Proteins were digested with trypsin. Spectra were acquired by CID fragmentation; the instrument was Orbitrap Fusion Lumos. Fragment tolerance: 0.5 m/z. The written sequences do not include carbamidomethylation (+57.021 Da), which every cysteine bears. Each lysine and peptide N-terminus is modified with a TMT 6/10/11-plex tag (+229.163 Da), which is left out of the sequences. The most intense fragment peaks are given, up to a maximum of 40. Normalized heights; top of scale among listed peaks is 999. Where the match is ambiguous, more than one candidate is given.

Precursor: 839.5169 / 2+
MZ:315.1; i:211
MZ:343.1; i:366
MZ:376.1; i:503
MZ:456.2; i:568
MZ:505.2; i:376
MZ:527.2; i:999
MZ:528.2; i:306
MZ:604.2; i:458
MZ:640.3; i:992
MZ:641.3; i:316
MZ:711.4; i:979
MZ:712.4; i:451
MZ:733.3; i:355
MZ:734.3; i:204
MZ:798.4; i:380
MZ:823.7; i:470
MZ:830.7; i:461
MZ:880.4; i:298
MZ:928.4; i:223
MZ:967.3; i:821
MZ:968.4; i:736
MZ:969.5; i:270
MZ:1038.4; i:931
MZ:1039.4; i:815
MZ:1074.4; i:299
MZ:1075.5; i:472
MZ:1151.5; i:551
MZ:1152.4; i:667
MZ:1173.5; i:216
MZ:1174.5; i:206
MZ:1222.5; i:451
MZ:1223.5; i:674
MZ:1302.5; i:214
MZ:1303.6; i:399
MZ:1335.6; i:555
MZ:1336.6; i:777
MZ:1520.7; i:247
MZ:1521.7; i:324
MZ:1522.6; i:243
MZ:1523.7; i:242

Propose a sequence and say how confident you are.
ILALASFEVEK [high]

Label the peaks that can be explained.
b3 = 527.2, b4 = 640.3, b5 = 711.4, y7 = 1038.4, y6 = 967.3, b2 = 456.2, y10 = 1335.6, y8 = 1151.5, y1 = 376.1, precursor-H2O++ = 830.7, y3 = 604.2, b5 isotope = 712.4, y9 = 1222.5, b6 = 798.4, y2 = 505.2, b1 = 343.1, y4 = 733.3, b4 isotope = 641.3, b3 isotope = 528.2, b8 = 1074.4, y5 = 880.4, b7-NH3 = 928.4, b9 = 1173.5, b10 = 1302.5, a1 = 315.1, y4 isotope = 734.3

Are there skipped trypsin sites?
There are none.

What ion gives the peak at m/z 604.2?
The m/z 604.2 peak is y3, meaning the last 3 residues (VEK), charge 1+.

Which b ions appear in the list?
b1, b2, b3, b4, b5, b6, b8, b9 and b10.